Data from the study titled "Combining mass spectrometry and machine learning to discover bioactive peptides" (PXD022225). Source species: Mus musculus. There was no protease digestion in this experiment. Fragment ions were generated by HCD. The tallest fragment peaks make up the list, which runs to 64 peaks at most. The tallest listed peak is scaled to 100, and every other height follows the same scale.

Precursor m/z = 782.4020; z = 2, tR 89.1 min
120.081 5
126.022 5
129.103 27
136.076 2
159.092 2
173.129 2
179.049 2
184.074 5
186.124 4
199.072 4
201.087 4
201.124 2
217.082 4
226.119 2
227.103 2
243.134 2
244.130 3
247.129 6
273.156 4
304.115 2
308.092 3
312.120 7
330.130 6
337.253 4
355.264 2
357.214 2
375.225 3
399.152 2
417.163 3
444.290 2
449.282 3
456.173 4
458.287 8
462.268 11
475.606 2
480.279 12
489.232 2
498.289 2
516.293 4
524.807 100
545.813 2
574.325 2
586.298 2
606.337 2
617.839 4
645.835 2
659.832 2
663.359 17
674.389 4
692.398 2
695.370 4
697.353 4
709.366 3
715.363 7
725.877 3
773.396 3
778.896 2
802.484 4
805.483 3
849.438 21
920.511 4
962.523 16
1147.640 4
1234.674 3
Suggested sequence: (+42.01)-ASESGKLWGGRFVGA
Posterior probability: 99%
Mods: acetylation on the N-terminus
Molecular formula: C70H106N20O21
Calculated monoisotopic mass: 1562.7841 Da
Intensity explained: 34%
Organism: Mus musculus
Measured neutral mass: 1562.789 Da
Stretches of unproven order: G10-R11, G14-A15
Fragment matches: y8 at 849.438, y7 at 663.359, y9 at 962.523, b3-H2O at 312.120, b7 at 715.363, b3 at 330.130, F immonium at 120.081, int. SGK at 273.156, b5-H2O at 456.173, b2 at 201.087, y11 at 1147.640, y12(2+) at 617.839, b7-H2O at 697.353, y14(2+) at 725.877, b4 at 417.163, b13(2+) at 709.366, y12 at 1234.674, precursor-H2O(2+) at 773.396, y6 at 606.337, b12(2+) at 659.832, b4-H2O at 399.152, int. SES at 304.115, b11(2+) at 586.298, W immonium at 159.092, y11(2+) at 574.325, y10(2+) at 545.813